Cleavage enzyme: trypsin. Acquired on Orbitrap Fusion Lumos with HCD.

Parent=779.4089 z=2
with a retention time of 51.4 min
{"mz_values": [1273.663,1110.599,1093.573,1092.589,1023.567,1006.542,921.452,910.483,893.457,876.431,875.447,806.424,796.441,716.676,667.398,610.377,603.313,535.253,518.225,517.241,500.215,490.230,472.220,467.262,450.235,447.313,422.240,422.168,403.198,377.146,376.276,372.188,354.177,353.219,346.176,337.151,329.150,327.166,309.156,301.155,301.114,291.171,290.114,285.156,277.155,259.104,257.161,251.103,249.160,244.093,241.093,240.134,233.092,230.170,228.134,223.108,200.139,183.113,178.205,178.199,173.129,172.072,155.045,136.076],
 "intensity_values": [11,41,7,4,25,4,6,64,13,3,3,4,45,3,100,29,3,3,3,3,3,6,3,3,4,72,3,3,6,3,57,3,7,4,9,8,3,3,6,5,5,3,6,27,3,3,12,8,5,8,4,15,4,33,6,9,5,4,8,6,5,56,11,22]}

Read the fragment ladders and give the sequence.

Given a precursor m/z of 779.4089 and a charge of 2+, the neutral mass equals 1556.803 Da.

y series, reading in from the C-terminus, initial value water plus a proton (19.018):
y1 376.276: +357.258 = K(+229.16)
y2 447.313: +71.037 = A
y3 610.377: +163.064 = Y
y4 667.398: +57.021 = G
y5 796.441: +129.043 = E
y6 910.483: +114.042 = N
y7 1023.567: +113.084 = L/I
y8 1110.599: +87.032 = S
y9 1273.663: +163.064 = Y
Difference between MH+ and the last y ion: 284.15 = a gap, perhaps Q + R

b-ion ladder, read starting at the N-terminus, from a single proton (1.007):
b2 172.072: +171.065 = a gap, perhaps G + N
b3 285.156: +113.084 = L/I
b5 535.253: +250.097 = a gap, perhaps S + Y

From these steps alone: {171.065}LYSLNEGYAK(+229.16). L = Leu or Ile.

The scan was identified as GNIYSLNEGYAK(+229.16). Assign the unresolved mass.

- GN: calculated 171.064, observed 171.065
The whole peptide comes to 1556.804 Da, against 1556.803 measured.

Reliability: high
Assignments: immonium Y 136.08, b2-NH3 155.05, b2 172.07, internal NI-CO 200.14, internal YS-CO 223.11, internal NI 228.13, intact tag 230.17, internal YS-H2O 233.09, internal NE 244.09, internal IY-CO 249.16, internal YS 251.10, a3 257.16, internal IY 277.16, b3 285.16, internal NEG 301.11, y1 376.28, y2 447.31, b5-H2O 517.24, b5-NH3 518.23, b5 535.25, y3 610.38, y4 667.40, y5 796.44, y6-NH3 893.46, y6 910.48, y7-NH3 1006.54, y7 1023.57, y8-H2O 1092.59, y8-NH3 1093.57, y8 1110.60, y9 1273.66